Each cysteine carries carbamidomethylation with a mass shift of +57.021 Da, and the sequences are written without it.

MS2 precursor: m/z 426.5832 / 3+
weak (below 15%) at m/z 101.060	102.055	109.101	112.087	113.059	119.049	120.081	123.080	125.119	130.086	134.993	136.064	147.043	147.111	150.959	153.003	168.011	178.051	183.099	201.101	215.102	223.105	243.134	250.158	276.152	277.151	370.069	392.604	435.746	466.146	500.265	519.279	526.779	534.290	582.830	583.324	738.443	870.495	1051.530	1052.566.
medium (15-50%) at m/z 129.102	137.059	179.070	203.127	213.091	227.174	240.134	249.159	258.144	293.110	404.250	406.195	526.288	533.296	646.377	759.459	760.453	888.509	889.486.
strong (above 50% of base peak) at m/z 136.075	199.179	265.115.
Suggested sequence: ILYELLEKEK - 99%
Modified residues: none
Molecular formula: C60H100N12O18
Theoretical neutral mass: 1276.7279 Da
Intensity explained: 54%
Bond coverage: 9 of 9
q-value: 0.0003
Order taken from the database: none
Fragment assignments:
immonium Y	136.075
a(2)	199.179
y(6)	759.459
y(5)	646.377
y(7)	888.509
y(1)-H2O	129.102
y(8)++	526.288
y(2)-H2O	258.144
internal-LYE	406.195
y(3)	404.250
b(2)	227.174
y(4)	533.296
y(1)	147.111
y(1)-NH3	130.086
y(9)++	582.830
immonium E	102.055
y(2)	276.152
y(7)-H2O++	435.746
y(7)-H2O	870.495
b(4)	519.279
internal-EL	243.134

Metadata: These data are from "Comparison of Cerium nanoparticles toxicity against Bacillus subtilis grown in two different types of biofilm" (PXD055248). Origin (species): Bacillus subtilis. Recorded for this sample: strain: NCIB3610. Peptides were generated by digestion with trypsin. Instrument used: Q Exactive.